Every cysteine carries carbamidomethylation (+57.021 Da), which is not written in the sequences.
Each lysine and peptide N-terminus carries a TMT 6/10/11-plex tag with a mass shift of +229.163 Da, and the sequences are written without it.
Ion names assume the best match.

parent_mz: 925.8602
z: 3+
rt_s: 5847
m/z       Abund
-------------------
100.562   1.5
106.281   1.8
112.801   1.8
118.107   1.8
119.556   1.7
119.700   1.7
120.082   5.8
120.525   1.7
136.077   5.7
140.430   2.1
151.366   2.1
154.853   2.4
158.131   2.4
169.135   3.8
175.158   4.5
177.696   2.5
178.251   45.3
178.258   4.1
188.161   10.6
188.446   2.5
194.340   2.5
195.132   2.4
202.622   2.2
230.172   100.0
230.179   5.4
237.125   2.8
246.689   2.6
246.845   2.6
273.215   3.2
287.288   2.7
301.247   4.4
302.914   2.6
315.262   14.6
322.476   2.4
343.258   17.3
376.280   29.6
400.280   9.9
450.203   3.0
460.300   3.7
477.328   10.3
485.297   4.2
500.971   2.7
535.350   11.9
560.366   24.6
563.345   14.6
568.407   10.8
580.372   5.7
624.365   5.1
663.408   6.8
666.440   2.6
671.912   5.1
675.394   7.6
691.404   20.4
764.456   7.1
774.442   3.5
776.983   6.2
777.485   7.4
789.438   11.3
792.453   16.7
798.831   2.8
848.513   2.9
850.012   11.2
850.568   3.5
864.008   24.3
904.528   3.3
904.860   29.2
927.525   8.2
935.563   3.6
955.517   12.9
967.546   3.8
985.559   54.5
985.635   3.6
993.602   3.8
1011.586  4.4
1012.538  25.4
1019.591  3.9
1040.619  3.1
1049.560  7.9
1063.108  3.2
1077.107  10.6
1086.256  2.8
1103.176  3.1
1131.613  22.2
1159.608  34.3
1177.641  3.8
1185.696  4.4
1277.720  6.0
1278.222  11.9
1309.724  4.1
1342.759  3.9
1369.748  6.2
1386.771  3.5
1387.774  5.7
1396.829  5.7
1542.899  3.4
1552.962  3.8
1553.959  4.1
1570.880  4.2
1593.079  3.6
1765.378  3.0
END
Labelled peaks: cleaved tag (230.172) | y7-CH4SO (985.559) | b8 (1159.608) | y1 (376.280) | b7 (1012.538) | y3-CH4SO (560.366) | b11++ (864.008) | a8 (1131.613) | b4 (691.404) | b1 (343.258) | b5 (792.453) | b3 (563.345) | a1 (315.262) | b6 (955.517) | a3 (535.350) | y5-CH4SO (789.438) | int. PLK (568.407) | y2 (477.328) | b2 (400.280) | a6 (927.525) | y7 (1049.560) | y4-CH4SO (675.394) | a5 (764.456) | a4 (663.408) | b10 (1369.748) | F immonium (120.082) | Y immonium (136.077) | y3 (624.365) | y10-CH4SO M+1 (1553.959) | y10-CH4SO (1552.962) | y2-NH3 (460.300) | b5-H2O (774.442) | p-CH4SO+++ (904.528) | int. GYQT (450.203)
Best hit: LGYQTYGFPLKPVNDM[+15.9949]TK
Confidence: 99%
Mods: oxidation on M16
Elemental formula: C120[13C]12H206N25[15N]3O34S
Theoretical neutral mass: 2774.5286 Da
Precursor mass error: +10.9 ppm
Intensity explained: 63%
Bonds covered: 13 of 17
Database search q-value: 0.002
From protein: NADH:flavin oxidoreductase/NADH oxidase (Dhaf_1659, B8FPP1)
Species: Desulfitobacterium hafniense
Neutral mass: 2774.559 Da
Order not shown by the fragments: P9-L10, P12-D15

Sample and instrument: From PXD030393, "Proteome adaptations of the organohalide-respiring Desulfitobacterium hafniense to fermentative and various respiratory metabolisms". This one is from Desulfitobacterium hafniense DCB-2. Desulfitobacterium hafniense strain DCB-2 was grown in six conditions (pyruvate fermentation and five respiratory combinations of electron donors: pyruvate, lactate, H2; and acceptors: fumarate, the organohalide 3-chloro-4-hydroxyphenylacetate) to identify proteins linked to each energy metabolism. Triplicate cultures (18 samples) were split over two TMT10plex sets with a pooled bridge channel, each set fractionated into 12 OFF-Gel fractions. Experimental condition: strain: DCB-2; material: cells; extract: OFF-Gel peptide fraction; fraction: 11. The proteins were cleaved with trypsin. Which instrument and fragmentation? Orbitrap Fusion Lumos and HCD.